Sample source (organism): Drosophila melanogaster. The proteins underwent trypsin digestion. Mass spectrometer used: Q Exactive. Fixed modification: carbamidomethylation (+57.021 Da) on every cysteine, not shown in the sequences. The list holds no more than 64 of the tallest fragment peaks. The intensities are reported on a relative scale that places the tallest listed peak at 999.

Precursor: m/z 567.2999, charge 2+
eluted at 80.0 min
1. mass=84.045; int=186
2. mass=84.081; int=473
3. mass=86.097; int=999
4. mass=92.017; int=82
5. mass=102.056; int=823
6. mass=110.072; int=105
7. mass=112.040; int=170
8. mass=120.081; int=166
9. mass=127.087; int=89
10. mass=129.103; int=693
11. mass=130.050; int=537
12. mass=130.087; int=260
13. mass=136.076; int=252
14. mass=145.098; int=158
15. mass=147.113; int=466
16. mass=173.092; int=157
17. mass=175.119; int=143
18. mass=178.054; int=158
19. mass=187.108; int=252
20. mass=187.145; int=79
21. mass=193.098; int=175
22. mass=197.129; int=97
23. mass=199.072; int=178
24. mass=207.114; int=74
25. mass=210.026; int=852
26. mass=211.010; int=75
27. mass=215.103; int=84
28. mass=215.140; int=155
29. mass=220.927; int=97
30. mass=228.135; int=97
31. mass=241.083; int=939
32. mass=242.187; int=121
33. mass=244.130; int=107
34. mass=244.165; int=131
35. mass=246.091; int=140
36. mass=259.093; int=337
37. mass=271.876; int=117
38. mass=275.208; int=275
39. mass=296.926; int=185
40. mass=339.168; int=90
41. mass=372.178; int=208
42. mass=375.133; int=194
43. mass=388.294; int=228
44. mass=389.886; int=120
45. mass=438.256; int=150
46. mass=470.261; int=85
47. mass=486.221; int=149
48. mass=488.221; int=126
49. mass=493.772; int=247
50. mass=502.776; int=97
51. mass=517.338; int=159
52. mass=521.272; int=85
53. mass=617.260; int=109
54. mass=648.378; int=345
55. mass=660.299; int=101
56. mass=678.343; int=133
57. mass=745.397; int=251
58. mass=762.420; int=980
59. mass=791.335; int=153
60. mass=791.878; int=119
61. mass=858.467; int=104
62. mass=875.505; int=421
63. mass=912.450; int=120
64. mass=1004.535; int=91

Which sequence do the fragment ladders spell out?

The precursor at m/z 567.2999 with charge 2+ has a neutral mass of 1132.585 Da.

y series read C-terminus first; origin at water plus a proton (19.018):
y1 147.113: +128.095 = K
y2 275.208: +128.095 = K
y3 388.294: +113.086 = L/I
y4 517.338: +129.044 = E
y5 648.378: +131.040 = M
y6 762.420: +114.042 = N
y7 875.505: +113.085 = L/I
The gap from the last y ion to the whole peptide (MH+) is 258.09, which corresponds to tentatively E + E

b series | from N-terminus | start H+ (1.007):
b1 130.050: +129.043 = tentatively E
b2 259.093: +129.043 = E
b3 372.178: +113.085 = L/I
b4 486.221: +114.043 = N
b5 617.260: +131.039 = M

These steps get as far as (129.043 Da)ELNMELKK, leaving the gaps open. Mass does not tell L from I, so L stands for either.

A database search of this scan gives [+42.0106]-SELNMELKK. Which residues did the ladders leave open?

[+42.0106]-S weighs 129.043, for the gap of 129.043.
The peptide's calculated mass is 1132.580 Da.

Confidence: 99%
Peak annotations: imm. L/I at 86.097; y6 at 762.420; b2-H2O at 241.083; a1 at 102.056; y1-H2O at 129.103; b1 at 130.050; imm. K-NH3 at 84.081; y1 at 147.113; y7 at 875.505; y5 at 648.378; b2 at 259.093; y2 at 275.208; y1-NH3 at 130.087; y6-NH3 at 745.397; y8-H2O²⁺ at 493.772; y3 at 388.294; b3 at 372.178; internal NME at 375.133; imm. E-H2O at 84.045; y4 at 517.338; y7²⁺ at 438.256; b4 at 486.221; internal NM at 246.091; internal ELNM at 488.221; internal LK at 242.187; b5 at 617.260; internal LN at 228.135; y8²⁺ at 502.776